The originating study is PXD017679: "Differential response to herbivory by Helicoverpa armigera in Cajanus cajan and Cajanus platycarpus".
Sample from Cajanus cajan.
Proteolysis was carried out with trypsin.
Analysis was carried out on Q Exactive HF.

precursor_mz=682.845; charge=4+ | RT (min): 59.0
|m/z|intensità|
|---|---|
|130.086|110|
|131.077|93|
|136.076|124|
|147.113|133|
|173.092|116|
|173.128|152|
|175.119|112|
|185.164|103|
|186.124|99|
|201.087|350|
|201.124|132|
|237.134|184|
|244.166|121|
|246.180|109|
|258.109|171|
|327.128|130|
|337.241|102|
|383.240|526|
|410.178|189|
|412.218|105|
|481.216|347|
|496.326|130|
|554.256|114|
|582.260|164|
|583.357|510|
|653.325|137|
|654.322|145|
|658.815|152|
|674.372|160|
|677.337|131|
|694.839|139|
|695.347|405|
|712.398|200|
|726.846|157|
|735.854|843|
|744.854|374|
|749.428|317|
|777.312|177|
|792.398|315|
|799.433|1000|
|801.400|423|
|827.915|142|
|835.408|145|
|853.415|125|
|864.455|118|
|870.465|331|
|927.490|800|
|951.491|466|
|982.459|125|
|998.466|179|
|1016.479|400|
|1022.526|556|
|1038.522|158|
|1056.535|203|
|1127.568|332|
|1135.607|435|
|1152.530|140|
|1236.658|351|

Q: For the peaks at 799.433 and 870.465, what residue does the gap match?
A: Observed difference: 71.032. Matching residue: alanine (A). Residue mass: 71.037.

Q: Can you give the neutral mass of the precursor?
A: The expression (m/z − 1.00728) × 4 evaluates to 2727.351 Da.

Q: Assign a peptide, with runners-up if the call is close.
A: {"ANSHATLGTYKGDATLAEGASESLHVK": "99%"}

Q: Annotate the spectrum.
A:
- 130.086: y(1)-17
- 136.076: immonium Y
- 147.113: y(1)
- 173.092: internal AT
- 173.128: internal SL-28
- 186.124: internal KG
- 201.087: internal AE
- 201.124: internal SL
- 237.134: internal HV
- 246.180: y(2)
- 258.109: internal AEG
- 383.240: y(3)
- 410.178: b(4)
- 481.216: b(5)
- 496.326: y(4)
- 582.260: b(6)
- 583.357: y(5)
- 658.815: b(13)^2
- 677.337: b(7)-18
- 695.347: b(7)
- 712.398: y(6)
- 735.854: b(15)-18^2
- 744.854: b(15)^2
- 792.398: b(16)-18^2
- 799.433: y(7)
- 801.400: b(16)^2
- 827.915: b(17)-18^2
- 835.408: b(9)-18
- 853.415: b(9)
- 870.465: y(8)
- 927.490: y(9)
- 998.466: b(10)-18
- 1016.479: b(10)
- 1038.522: y(10)-18
- 1056.535: y(10)
- 1127.568: y(11)

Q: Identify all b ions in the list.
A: b4, b5, b6, b7, b9, b10, b13, b15 and b16.

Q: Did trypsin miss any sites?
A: Missed cleavage count: 1; located after K11.

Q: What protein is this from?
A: Fructose-bisphosphate aldolase (KK1_010158, A0A151TV39), residues 328 to 354.

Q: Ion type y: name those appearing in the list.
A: y1, y2, y3, y4, y5, y6, y7, y8, y9, y10 and y11.